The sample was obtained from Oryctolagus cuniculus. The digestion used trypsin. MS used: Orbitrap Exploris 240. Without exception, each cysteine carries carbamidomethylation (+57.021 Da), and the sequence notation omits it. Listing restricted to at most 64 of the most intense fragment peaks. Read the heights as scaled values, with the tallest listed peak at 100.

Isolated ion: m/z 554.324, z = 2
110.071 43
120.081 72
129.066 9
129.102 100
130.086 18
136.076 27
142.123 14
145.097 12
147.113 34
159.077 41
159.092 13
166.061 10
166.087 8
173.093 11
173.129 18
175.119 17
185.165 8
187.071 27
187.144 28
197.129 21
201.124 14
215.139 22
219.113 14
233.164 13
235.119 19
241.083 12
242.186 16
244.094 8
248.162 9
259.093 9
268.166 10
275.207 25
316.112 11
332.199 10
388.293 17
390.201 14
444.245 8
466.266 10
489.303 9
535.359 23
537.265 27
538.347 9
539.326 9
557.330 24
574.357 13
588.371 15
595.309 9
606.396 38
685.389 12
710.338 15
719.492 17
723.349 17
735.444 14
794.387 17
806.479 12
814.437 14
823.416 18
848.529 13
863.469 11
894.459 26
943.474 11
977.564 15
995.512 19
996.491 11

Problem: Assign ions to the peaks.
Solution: y1+ (147.113) | y2+ (248.162) | y4+ (489.303) | y5+ (588.371) | y6+ (735.444) | y7+ (806.479) | b2+ (201.124) | y1-H2O+ (129.102) | y1-NH3+ (130.086) | a2+ (173.129) | immonium F (120.081)

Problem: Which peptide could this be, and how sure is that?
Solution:
#1 LSTAFVQLTK: 0.99
Further peaks fit a co-eluting peptide: KVESLQEEIAFLKK, 3+, precursor 554.65. Ions: y2+ (275.207) | y3+ (388.293) | b4+ (444.245) | y4+ (535.359) | b5+ (557.330) | y5+ (606.396) | b6+ (685.389) | b7+ (814.437) | y7+ (848.529) | b8+ (943.474) | y8+ (977.564)